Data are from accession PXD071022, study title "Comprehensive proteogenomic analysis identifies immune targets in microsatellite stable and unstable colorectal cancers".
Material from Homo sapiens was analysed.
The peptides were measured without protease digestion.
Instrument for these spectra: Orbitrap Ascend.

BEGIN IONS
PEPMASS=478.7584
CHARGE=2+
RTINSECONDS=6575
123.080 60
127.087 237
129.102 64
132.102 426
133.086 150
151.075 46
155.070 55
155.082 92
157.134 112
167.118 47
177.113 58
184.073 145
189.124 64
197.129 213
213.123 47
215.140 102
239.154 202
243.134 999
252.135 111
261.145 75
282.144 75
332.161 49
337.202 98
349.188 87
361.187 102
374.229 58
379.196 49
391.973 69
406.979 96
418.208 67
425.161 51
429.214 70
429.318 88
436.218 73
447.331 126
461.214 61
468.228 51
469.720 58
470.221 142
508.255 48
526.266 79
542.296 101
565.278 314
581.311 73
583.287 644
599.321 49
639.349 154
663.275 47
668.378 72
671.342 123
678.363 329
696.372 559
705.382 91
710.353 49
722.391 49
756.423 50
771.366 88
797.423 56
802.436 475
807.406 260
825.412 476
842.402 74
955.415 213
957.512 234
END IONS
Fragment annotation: 132.102 y1 +L | 261.145 y2 +E | 374.229 y3 +L | 705.382 y6 +PSF | 802.436 y7 +P | 155.082 b2 +GP | 252.135 b3 +P | 349.188 b4 +P | 436.218 b5 +S | 583.287 b6 +F | 696.372 b7 +L | 825.412 b8 +E | 243.134 y2-H2O | 418.208 b5-H2O | 565.278 b6-H2O | 678.363 b7-H2O | 807.406 b8-H2O | 127.087 a2 | 668.378 a7 | 797.423 a8 | 282.144 int PPS | 332.161 int PSF | 379.196 int PPPS | 429.214 int PPSF | 526.266 int PPPSF | 542.296 int PPSFL | 639.349 int PPPSFL | 671.342 int PPSFLE
Candidate: GPPPSFLEL [firm]
Chemical formula: C46H69N9O13; Calculated monoisotopic mass: 955.5015 Da; Precursor mass error: +0.8 ppm; Backbone bonds with an ion: 7 of 8; From protein: Paraneoplastic antigen Ma2 (PNMA2, Q9UL42); Protein positions: 319-327; Species: Homo sapiens